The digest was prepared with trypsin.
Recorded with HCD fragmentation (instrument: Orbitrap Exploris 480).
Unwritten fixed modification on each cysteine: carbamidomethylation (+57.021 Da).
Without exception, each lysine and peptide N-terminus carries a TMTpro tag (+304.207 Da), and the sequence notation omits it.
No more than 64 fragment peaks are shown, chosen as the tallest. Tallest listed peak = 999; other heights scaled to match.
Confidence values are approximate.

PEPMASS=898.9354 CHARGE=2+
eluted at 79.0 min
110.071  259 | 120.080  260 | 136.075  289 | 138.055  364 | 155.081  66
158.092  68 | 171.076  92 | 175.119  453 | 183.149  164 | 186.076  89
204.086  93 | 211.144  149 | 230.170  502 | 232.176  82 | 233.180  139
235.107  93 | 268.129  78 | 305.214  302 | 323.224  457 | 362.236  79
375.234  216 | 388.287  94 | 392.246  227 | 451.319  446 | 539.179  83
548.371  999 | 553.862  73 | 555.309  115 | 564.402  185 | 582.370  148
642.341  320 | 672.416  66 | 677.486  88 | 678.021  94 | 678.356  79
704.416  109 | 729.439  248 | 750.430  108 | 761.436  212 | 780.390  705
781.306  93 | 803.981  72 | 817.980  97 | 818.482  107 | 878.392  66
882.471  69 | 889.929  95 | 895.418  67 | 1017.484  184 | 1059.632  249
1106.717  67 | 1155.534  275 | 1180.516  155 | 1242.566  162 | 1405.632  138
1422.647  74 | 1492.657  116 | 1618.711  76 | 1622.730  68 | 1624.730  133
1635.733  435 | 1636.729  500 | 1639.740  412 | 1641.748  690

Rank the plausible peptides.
{"SYSPYDM[+31.9898]LESIR": "90%"}

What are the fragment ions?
{"136.075": "imm(Y)", "158.092": "y1-NH3", "175.119": "y1", "305.214": "tag ion", "375.234": "y3", "392.246": "b1", "539.179": "int. PYDM[+31.9898]", "555.309": "b2", "642.341": "b3", "780.390": "y6", "781.306": "int. PYDM[+31.9898]LE", "878.392": "y7-NH3", "889.929": "precursor-H2O++", "895.418": "y7", "1017.484": "b6", "1155.534": "y9", "1180.516": "b7", "1242.566": "y10", "1405.632": "y11", "1422.647": "b9"}

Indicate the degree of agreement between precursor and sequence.
The error is -3.4 ppm relative to the theoretical m/z of 898.9384.

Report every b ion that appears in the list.
b1, b2, b3, b6, b7 and b9.